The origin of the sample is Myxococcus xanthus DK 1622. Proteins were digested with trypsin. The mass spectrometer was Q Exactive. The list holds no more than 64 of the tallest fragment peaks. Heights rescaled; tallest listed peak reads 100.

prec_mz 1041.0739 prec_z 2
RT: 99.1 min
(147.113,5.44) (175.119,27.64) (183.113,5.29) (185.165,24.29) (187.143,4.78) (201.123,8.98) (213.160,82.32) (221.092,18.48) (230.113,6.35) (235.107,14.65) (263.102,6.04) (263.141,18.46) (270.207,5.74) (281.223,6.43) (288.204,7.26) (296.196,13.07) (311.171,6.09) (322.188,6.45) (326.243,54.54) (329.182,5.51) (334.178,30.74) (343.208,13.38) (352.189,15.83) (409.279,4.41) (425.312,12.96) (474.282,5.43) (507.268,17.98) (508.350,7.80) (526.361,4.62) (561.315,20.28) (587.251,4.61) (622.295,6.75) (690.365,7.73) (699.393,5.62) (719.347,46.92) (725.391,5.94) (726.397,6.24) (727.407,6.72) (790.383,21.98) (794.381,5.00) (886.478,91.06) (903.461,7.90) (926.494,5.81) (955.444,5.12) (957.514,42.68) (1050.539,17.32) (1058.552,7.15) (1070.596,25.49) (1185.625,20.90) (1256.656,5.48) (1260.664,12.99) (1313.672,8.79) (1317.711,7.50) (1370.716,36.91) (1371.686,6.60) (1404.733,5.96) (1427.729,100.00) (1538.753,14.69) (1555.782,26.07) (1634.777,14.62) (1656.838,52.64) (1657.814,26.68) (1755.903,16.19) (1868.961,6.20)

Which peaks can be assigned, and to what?
y1 (175.119); int VT-H2O (183.113); a2 (185.165); int VT (201.123); b2 (213.160); int TQ (230.113); y2 (288.204); int VTQ-H2O (311.171); b3 (326.243); int VTQ (329.182); b4 (425.312); y3 (474.282); b5-H2O (508.350); b5 (526.361); y4 (561.315); y7 (886.478); y8 (957.514); y9 (1070.596); y10 (1185.625); y11 (1256.656); y13 (1370.716); y14 (1427.729); y15-NH3 (1538.753); y15 (1555.782); y16 (1656.838); y17 (1755.903)

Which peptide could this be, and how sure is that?
VLIVTQGGGADLAPVESWLR - confident, 99%

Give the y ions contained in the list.
y1, y2, y3, y4, y7, y8, y9, y10, y11, y13, y14, y15, y16 and y17.

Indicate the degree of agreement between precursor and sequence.
theoretical_mz=1041.0731; error=+0.7 ppm.